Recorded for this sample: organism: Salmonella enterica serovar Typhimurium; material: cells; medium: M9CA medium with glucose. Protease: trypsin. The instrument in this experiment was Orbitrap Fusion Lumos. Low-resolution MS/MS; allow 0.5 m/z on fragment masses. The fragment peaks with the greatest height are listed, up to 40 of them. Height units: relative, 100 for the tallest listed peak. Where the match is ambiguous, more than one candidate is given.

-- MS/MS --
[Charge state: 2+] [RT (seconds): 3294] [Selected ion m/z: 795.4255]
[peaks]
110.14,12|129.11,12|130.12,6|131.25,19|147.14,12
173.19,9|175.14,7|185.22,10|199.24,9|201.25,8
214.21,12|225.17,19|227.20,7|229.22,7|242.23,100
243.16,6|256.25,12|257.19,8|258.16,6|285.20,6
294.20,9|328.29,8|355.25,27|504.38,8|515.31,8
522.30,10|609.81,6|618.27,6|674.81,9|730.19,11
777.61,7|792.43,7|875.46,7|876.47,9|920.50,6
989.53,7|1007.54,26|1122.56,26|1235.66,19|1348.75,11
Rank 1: IQIIDSQNRPMFK
Estimated probability: 99%
Precursor mass error: -1.9 ppm
Share of listed intensity explained: 62%
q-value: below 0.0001
Measured neutral mass: 1588.836 Da
Residues the ladder does not order: I1-Q2, N8-R9, P10-M11
Assignments: 242.23: b2; 355.25: b3; 1122.56: y9; 1007.54: y8; 1235.66: y10; 225.17: b2-NH3; 214.21: a2; 147.14: y1; 129.11: y1-H2O; 1348.75: y11; 522.30: y4; 294.20: y2; 674.81: y11++; 989.53: y8-H2O; 792.43: y6; 920.50: y7; 618.27: y10++